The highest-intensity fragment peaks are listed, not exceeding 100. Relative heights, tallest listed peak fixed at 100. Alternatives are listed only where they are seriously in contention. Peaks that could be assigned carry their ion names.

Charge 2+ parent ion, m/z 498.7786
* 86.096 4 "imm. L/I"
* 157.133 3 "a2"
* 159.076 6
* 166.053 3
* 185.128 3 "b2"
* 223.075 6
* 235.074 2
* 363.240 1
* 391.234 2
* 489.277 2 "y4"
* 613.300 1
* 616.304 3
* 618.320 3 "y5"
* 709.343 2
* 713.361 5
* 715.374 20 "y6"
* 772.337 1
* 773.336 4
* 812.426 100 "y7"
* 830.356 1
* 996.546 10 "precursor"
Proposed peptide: ALPPEQSRV (confident, 99%)
Modifications: none
Mass error: +2.7 ppm
Matched intensity: 79%
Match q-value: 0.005

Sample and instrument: Biological source: Homo sapiens. The sample: run type: fraction series; strain: SK-N-MC expressing HLA-A*02:01; material: cells; health: Ewing sarcoma; treatment: untreated; extract: HLA class I peptides (bb7.2 immunoprecipitation); fraction: 10. Prep note: protease digestion skipped. The experiment used Orbitrap Fusion as its mass spectrometer.